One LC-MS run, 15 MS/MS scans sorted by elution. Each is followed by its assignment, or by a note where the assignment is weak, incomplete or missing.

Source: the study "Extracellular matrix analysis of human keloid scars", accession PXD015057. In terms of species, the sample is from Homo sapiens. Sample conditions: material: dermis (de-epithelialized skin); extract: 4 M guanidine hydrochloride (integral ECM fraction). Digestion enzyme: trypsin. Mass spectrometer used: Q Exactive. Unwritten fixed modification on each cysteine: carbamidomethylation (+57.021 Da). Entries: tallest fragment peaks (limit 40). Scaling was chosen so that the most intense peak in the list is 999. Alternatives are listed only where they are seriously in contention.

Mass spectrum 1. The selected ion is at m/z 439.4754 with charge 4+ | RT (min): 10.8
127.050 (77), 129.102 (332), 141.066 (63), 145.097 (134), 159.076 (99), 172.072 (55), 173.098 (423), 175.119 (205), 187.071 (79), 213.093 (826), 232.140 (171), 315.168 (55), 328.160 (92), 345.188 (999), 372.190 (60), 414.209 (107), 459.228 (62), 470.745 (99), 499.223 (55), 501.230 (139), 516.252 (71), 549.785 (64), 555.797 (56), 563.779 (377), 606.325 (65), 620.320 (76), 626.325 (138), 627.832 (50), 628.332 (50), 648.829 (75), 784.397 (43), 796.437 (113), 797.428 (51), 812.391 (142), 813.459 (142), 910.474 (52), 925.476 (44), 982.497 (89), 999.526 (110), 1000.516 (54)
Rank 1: GEKGEP[+15.9949]GLRGEIGNP[+15.9949]GR, 70%
Peak annotations: y1 (175.119) | y2 (232.140) | y3 (345.188) | y3++ (173.098) | y4 (459.228) | y5 (516.252) | y12++ (627.832) | b2 (187.071) | b3 (315.168) | b4 (372.190) | b5 (501.230) | b9++ (470.745) | b11++ (563.779) | b12++ (620.320) | b13++ (648.829) | y3-NH3 (328.160) | y5-NH3 (499.223) | a2 (159.076) | int(GN) (172.072) | int(P[+15.9949]GLRGE) (626.325) | y12++ isotope (628.332)

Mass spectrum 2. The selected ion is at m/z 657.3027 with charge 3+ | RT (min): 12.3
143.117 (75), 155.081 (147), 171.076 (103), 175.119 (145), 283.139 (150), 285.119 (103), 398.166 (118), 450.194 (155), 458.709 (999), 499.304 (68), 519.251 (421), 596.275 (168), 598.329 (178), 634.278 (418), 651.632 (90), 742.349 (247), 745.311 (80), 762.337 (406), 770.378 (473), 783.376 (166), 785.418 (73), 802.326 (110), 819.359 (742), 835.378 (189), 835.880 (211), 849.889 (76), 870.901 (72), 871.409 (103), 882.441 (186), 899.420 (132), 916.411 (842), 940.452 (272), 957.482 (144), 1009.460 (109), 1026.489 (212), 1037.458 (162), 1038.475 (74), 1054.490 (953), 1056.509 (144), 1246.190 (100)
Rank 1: GDVGIRGDP[+15.9949]GNPGQDSQER, 75%
Peak annotations: y1 (175.119) | y4 (519.251) | y5 (634.278) | y6 (762.337) | y7 (819.359) | y8 (916.411) | y8++ (458.709) | y16++ (849.889) | y17++ (899.420) | b6 (598.329) | b8 (770.378) | b10 (940.452) | b11 (1054.490) | y6-NH3 (745.311) | y7-NH3 (802.326) | y8-NH3++ (450.194) | b11-NH3 (1037.458) | b13-NH3++ (596.275) | a11 (1026.489) | precursor-NH3+++ (651.632) | int(PG) (155.081) | int(P[+15.9949]G) (171.076) | int(PGQ) (283.139) | int(P[+15.9949]GN) (285.119) | int(PGQD) (398.166)

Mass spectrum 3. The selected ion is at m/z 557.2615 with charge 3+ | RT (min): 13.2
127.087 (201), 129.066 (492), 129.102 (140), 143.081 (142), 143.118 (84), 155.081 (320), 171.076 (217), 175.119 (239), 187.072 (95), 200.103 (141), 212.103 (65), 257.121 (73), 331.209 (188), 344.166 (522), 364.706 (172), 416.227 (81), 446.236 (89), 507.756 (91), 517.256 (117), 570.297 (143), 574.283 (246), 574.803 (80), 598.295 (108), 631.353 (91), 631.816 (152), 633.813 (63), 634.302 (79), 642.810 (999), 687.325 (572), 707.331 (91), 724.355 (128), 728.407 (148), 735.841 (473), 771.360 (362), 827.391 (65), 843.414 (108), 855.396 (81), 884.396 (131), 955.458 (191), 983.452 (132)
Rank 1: GAAGEP[+15.9949]GRDGVP[+15.9949]GGPGMR, 70%
Peak annotations: y1 (175.119) | y5 (517.256) | y7 (687.325) | y7++ (344.166) | y9 (843.414) | y13++ (642.810) | y14++ (707.331) | y15++ (735.841) | y16++ (771.360) | b2 (129.066) | b3 (200.103) | b4 (257.121) | b11 (983.452) | y13-NH3++ (634.302) | a11 (955.458) | int(GP-CO) (127.087) | int(AA) (143.081) | int(GP) (155.081) | int(P[+15.9949]G) (171.076) | int(GE) (187.072) | int(GGP) (212.103) | int(P[+15.9949]GRDGV) (598.295)

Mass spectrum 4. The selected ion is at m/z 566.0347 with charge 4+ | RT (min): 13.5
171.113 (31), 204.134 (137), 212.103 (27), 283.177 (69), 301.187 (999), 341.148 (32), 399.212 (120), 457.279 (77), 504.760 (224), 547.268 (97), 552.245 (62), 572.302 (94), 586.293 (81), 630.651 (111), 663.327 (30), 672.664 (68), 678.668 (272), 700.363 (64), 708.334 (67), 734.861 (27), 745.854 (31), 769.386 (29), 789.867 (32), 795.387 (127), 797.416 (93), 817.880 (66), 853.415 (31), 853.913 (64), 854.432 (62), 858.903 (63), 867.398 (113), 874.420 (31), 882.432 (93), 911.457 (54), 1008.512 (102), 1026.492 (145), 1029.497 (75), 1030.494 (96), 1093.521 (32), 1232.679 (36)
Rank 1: GGLGSP[+15.9949]GPKGDKGEPGGPGADGVPGK, 35%
Peak annotations: y2 (204.134) | y3 (301.187) | y5 (457.279) | y6 (572.302) | y8 (700.363) | y9 (797.416) | y9++ (399.212) | y10 (854.432) | y11 (911.457) | y12 (1008.512) | y12++ (504.760) | y21+++ (630.651) | y23+++ (678.668) | b24++ (1029.497) | y3-H2O (283.177) | int(GL) (171.113) | int(PGG) (212.103) | int(GEPG) (341.148)

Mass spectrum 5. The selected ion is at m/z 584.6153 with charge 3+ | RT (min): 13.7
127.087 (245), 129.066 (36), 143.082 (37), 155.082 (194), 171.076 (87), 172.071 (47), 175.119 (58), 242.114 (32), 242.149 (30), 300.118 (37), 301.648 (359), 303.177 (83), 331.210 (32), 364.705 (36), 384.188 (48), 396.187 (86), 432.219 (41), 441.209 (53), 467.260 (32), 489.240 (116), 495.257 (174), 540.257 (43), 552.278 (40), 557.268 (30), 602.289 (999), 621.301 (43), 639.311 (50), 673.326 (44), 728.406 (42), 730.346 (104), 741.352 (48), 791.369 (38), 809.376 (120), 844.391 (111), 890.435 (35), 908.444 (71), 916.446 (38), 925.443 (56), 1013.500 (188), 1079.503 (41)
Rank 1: GPP[+15.9949]GAVGSP[+15.9949]GVNGAP[+15.9949]GEAGR, 70%
Peak annotations: y1 (175.119) | y3 (303.177) | y4 (432.219) | y5 (489.240) | y6 (602.289) | y6++ (301.648) | y7 (673.326) | y8 (730.346) | y9 (844.391) | y12++ (557.268) | b2 (155.082) | b5 (396.187) | b6 (495.257) | b7 (552.278) | b8 (639.311) | b10 (809.376) | b11 (908.444) | b13 (1079.503) | y10-H2O (925.443) | b8-H2O (621.301) | b10-H2O (791.369) | b11-H2O (890.435) | a2 (127.087) | a6 (467.260) | int(GA) (129.066) | int(P[+15.9949]G-CO) (143.082) | int(P[+15.9949]G) (171.076) | int(NG) (172.071) | int(P[+15.9949]GA) (242.114) | int(P[+15.9949]GE) (300.118) | int(P[+15.9949]GVN) (384.188) | int(P[+15.9949]GVNG) (441.209)

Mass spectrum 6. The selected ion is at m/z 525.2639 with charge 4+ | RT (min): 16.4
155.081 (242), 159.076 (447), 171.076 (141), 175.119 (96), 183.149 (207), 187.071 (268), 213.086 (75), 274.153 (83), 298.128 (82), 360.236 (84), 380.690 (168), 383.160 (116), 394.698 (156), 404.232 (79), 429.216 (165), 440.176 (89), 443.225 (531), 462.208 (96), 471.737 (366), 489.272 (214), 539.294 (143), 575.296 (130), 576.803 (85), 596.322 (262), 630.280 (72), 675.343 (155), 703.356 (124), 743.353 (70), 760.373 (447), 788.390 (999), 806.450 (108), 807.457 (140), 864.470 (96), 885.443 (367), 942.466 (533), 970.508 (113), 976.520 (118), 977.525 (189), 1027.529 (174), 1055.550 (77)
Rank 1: GEP[+15.9949]GPHGIQGPIGPP[+15.9949]GEEGKR, 70%
Peak annotations: y1 (175.119) | y3 (360.236) | y6 (675.343) | y7 (788.390) | y7++ (394.698) | y8 (885.443) | y8++ (443.225) | y9 (942.466) | y9++ (471.737) | y10 (1055.550) | y11++ (576.803) | b2 (187.071) | b8-H2O (743.353) | a2 (159.076) | int(GP) (155.081) | int(P[+15.9949]G) (171.076) | int(P[+15.9949]GPHG) (462.208) | int(P[+15.9949]GPHGI) (575.296)

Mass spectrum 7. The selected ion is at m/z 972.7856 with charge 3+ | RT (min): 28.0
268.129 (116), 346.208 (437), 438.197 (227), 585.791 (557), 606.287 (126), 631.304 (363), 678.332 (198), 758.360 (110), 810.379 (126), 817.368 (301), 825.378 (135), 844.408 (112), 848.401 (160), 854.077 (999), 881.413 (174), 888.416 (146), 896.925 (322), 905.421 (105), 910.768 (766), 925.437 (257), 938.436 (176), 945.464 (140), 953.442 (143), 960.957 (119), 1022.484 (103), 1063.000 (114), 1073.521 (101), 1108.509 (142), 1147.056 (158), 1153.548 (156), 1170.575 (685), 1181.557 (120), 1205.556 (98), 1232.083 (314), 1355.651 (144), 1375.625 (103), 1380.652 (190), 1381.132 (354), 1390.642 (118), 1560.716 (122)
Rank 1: GEP[+15.9949]GPP[+15.9949]GPAGFAGPPGADGQPGAKGEP[+15.9949]GDAGAK, 35%
Peak annotations: y4 (346.208) | y7 (631.304) | y9 (817.368) | y10 (945.464) | y12 (1073.521) | y13 (1170.575) | y13++ (585.791) | y15 (1355.651) | y15++ (678.332) | y19++ (848.401) | y20++ (896.925) | y21++ (925.437) | y22++ (960.957) | y24++ (1063.000) | y28++ (1232.083) | y31+++ (910.768) | b16 (1375.625) | y13-NH3 (1153.548) | y20-NH3++ (888.416) | int(P[+15.9949]GP) (268.129) | int(P[+15.9949]GPP[+15.9949]G) (438.197)

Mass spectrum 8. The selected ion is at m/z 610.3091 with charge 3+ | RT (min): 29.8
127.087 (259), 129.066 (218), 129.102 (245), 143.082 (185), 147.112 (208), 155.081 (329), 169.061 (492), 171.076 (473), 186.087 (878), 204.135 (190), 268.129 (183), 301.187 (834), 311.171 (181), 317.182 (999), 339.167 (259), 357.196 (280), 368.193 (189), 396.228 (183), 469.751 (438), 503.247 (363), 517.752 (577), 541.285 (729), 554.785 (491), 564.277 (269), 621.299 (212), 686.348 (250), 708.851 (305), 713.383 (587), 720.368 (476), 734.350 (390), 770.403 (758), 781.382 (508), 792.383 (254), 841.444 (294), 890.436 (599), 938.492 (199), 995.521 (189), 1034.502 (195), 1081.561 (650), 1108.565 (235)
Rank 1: GQAGVMGFPGPKGAAGEP[+15.9949]GK, 25%; or GQAGVMGFP[+15.9949]GPKGAAGEPGK, 15%
The site of the modification is ambiguous.
Peak annotations under the best match: y1 (147.112) | y2 (204.135) | y3 (317.182) | y5 (503.247) | y12 (1081.561) | y12++ (541.285) | y15++ (708.851) | b2 (186.087) | y1-H2O (129.102) | b2-NH3 (169.061)

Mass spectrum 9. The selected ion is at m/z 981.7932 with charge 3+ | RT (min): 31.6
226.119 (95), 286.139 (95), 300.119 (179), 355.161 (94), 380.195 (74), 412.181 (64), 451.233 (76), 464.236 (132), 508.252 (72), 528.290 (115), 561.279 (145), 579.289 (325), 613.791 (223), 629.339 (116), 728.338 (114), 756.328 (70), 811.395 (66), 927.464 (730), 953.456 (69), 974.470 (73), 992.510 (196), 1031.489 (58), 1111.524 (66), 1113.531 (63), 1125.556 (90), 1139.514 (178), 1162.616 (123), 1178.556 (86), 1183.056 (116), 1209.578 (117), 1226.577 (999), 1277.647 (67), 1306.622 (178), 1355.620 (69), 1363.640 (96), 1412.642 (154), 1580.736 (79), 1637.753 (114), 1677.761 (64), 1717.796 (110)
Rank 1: GPPGAAGAP[+15.9949]GPQGFQGPAGEP[+15.9949]GEP[+15.9949]GQTGPAGAR, 65%
Peak annotations: y6 (528.290) | y7 (629.339) | y10 (927.464) | y10++ (464.236) | y12 (1113.531) | y13 (1226.577) | y13++ (613.791) | y14 (1355.620) | y15 (1412.642) | y17 (1580.736) | y18 (1637.753) | y25++ (1183.056) | b5 (380.195) | b6 (451.233) | b7 (508.252) | b8 (579.289) | b12 (974.470) | b13 (1031.489) | b14 (1178.556) | b15 (1306.622) | b16 (1363.640) | b20 (1717.796) | b8-H2O (561.279) | int(PQ) (226.119) | int(GEP[+15.9949]) (300.119) | int(PAGE) (355.161)

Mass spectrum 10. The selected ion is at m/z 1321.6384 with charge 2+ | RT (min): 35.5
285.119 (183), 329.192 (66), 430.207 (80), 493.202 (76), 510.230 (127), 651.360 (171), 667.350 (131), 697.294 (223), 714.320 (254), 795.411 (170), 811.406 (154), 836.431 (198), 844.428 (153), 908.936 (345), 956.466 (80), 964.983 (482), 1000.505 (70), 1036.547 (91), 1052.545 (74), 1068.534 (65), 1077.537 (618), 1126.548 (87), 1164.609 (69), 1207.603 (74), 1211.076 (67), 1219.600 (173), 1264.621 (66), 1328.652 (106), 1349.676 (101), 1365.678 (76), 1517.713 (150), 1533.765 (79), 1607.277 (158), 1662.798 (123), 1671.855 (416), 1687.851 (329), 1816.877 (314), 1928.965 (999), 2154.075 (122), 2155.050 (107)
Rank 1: GFP[+15.9949]GNPGAP[+15.9949]GSPGPAGQQGAIGSPGPAGPR, 15%; or GFP[+15.9949]GNPGAPGSPGPAGQQGAIGSP[+15.9949]GPAGPR, 10%; or GFP[+15.9949]GNPGAPGSP[+15.9949]GPAGQQGAIGSPGPAGPR, 5%
The site of the modification is ambiguous.
Peak annotations under the best match: y3 (329.192) | y7 (651.360) | y9 (795.411) | y12 (1036.547) | y13 (1164.609) | y15 (1349.676) | y19 (1671.855) | y19++ (836.431) | y22 (1928.965) | y22++ (964.983) | y23++ (1000.505) | y25 (2154.075) | y25++ (1077.537) | y28++ (1219.600) | b8 (714.320) | y22-NH3++ (956.466) | y25-H2O++ (1068.534) | y28-NH3++ (1211.076) | b8-NH3 (697.294) | int(P[+15.9949]GN) (285.119) | int(P[+15.9949]GNPGA) (510.230)

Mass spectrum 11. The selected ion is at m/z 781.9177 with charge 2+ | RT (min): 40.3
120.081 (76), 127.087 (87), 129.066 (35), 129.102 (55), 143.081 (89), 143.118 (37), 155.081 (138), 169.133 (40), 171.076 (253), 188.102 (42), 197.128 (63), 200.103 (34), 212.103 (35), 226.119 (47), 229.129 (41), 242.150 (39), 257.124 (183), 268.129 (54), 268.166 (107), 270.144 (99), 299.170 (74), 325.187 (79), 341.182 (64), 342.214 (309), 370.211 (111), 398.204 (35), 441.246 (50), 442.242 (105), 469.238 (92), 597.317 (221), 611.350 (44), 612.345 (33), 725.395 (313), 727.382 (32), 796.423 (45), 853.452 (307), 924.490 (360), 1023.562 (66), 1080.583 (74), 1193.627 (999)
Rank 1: GAAGLP[+15.9949]GVAGAP[+15.9949]GLP[+15.9949]GPR, 70%
Peak annotations: y4 (442.242) | y6 (612.345) | y7 (725.395) | y8 (796.423) | y9 (853.452) | y10 (924.490) | y11 (1023.562) | y12 (1080.583) | y13 (1193.627) | y13++ (597.317) | b2 (129.066) | b3 (200.103) | b4 (257.124) | b5 (370.211) | a4 (229.129) | a5 (342.214) | int(GP-CO) (127.087) | int(AA) (143.081) | int(GP) (155.081) | int(P[+15.9949]G) (171.076) | int(AGL) (242.150) | int(P[+15.9949]GP) (268.129) | int(P[+15.9949]GV) (270.144) | int(VAGA) (299.170) | int(GLP[+15.9949]G) (341.182) | int(P[+15.9949]GVAG) (398.204) | int(P[+15.9949]GVAGA) (469.238)

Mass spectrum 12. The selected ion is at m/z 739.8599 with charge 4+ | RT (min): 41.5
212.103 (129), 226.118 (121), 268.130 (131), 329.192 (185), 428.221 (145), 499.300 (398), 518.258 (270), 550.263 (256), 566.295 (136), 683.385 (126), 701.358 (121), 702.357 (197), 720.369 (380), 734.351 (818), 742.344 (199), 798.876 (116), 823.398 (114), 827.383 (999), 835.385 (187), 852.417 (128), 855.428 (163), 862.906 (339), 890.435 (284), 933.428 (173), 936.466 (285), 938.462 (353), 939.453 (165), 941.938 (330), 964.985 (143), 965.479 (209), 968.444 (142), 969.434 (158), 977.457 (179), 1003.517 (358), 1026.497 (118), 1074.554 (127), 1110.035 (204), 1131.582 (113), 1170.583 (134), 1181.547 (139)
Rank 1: GPP[+15.9949]GPQGLP[+15.9949]GLAGTAGEP[+15.9949]GRDGNPGSDGLPGR, 70%
Peak annotations: y3 (329.192) | y5 (499.300) | y7 (701.358) | y9 (855.428) | y9++ (428.221) | y11 (1026.497) | y15++ (734.351) | y16++ (798.876) | y17++ (827.383) | y18++ (862.906) | y20++ (941.938) | y21++ (977.457) | b3 (268.130) | b6 (550.263) | b8 (720.369) | b10 (890.435) | b11 (1003.517) | b12 (1074.554) | b13 (1131.582) | y20-NH3++ (933.428) | y21-H2O++ (968.444) | y24-H2O++ (1110.035) | b8-H2O (702.357) | int(NP) (212.103) | int(PQ) (226.118) | int(P[+15.9949]GPQGL) (566.295)

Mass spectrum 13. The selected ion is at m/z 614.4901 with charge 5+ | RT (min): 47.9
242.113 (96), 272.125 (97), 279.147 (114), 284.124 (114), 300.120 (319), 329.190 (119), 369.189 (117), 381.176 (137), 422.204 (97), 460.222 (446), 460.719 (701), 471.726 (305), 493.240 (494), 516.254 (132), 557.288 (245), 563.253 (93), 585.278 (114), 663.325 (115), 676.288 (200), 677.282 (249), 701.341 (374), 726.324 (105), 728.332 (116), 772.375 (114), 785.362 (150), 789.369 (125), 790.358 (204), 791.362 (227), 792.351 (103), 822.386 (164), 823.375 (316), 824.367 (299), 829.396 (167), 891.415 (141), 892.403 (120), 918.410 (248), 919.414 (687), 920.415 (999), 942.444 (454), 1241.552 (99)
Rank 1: GLP[+15.9949]GPPGAPGPQGFQGPP[+15.9949]GEP[+15.9949]GEP[+15.9949]GASGPMGPR, 10%; or GLP[+15.9949]GPP[+15.9949]GAPGPQGFQGPPGEP[+15.9949]GEP[+15.9949]GASGPMGPR, 10%; or GLP[+15.9949]GPPGAP[+15.9949]GPQGFQGPPGEP[+15.9949]GEP[+15.9949]GASGPMGPR, 10%
The site of the modification is ambiguous.
Peak annotations under the best match: y3 (329.190) | y5 (557.288) | y5++ (279.147) | y7 (701.341) | y8 (772.375) | y9 (829.396) | y10 (942.444) | y10++ (471.726) | y13 (1241.552) | y14-NH3++ (677.282) | int(P[+15.9949]GA) (242.113) | int(P[+15.9949]GE) (300.120) | int(P[+15.9949]GPPG) (422.204) | int(P[+15.9949]GPPGA) (493.240)

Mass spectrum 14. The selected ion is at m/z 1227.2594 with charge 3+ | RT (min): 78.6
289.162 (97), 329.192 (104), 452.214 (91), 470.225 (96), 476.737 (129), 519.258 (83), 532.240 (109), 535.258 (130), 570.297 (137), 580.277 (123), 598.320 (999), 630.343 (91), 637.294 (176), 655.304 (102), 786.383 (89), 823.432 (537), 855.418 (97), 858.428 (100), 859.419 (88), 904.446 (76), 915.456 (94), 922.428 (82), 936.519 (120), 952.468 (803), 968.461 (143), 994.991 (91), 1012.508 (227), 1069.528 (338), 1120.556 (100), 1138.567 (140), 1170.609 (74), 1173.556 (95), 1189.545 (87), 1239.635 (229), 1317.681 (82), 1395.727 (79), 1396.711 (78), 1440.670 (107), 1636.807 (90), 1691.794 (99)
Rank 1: TGDAGPVGPP[+15.9949]GPPGPP[+15.9949]GPPGPPSAGFDFSFLPQPPQEK, 20%; or TGDAGPVGPP[+15.9949]GPP[+15.9949]GPPGPPGPPSAGFDFSFLPQPPQEK, 15%
The site of the modification is ambiguous.
Peak annotations under the best match: y5 (598.320) | y7 (823.432) | y8 (936.519) | y10 (1170.609) | y11 (1317.681) | y14 (1636.807) | y18++ (994.991) | y21++ (1120.556) | b8 (655.304) | b11 (922.428) | b14 (1173.556) | b17 (1440.670) | b20 (1691.794) | b7-H2O (580.277) | b8-H2O (637.294) | int(PPQE) (452.214) | int(PP[+15.9949]GPPG) (519.258)

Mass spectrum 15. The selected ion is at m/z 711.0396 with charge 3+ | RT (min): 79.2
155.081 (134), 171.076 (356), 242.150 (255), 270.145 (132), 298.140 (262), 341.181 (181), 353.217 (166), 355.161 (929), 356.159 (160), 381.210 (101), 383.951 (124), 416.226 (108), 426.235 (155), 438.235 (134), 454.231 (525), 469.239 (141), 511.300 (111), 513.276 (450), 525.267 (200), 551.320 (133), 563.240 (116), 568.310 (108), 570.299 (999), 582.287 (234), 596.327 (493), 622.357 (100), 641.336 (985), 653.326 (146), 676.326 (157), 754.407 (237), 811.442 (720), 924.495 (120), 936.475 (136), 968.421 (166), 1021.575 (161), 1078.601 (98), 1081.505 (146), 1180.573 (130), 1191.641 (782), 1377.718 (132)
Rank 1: GLP[+15.9949]GVAGAVGEP[+15.9949]GP[+15.9949]LGIAGPP[+15.9949]GAR, 35%
Peak annotations: y4 (416.226) | y5 (513.276) | y6 (570.299) | y7 (641.336) | y8 (754.407) | y9 (811.442) | b4 (341.181) | b7 (568.310) | b11 (924.495) | b16 (1377.718) | int(GIA) (242.150) | int(P[+15.9949]GV) (270.145) | int(P[+15.9949]GP[+15.9949]LG) (454.231) | int(P[+15.9949]GVAGA) (469.239)